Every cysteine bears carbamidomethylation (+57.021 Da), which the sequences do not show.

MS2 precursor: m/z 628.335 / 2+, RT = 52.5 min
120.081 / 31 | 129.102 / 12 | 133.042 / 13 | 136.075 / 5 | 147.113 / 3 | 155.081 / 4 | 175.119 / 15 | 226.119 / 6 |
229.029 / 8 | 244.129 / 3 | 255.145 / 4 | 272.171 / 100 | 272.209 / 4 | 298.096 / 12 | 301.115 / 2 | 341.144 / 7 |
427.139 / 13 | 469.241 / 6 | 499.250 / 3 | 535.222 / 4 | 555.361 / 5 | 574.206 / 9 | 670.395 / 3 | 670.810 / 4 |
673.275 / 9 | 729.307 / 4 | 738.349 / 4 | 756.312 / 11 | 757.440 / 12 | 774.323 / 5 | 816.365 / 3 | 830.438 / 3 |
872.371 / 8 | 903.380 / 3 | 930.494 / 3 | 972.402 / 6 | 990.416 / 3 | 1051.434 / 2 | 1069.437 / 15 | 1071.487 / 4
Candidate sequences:
* VGENVSDVAPIR (0.85)
* anything else (0.15)
Elemental formula: C53H90N16O19
Share of listed intensity explained: 10%
Bond coverage: 4 of 11
Neutral mass: 1254.655 Da
Peak assignments: 129.102: a2, 175.119: y1, 499.250: b5, 555.361: y5, 670.395: y6
Likely co-fragmented peptide: CHEFVTFSCPGADKGPDTDDPR, 4+, precursor 627.77. Ions: 272.171: y2, 298.096: b2, 427.139: b3, 574.206: b4, 673.275: b5, 774.323: b6, 872.371: y8

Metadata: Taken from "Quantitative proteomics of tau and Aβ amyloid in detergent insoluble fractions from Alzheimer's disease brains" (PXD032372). Biological source: Homo sapiens. Recorded for this sample: material: frontal cortex; clinical group: Alzheimer's disease. Protease for the digest: trypsin. Spectra were recorded on Orbitrap Eclipse using HCD fragmentation.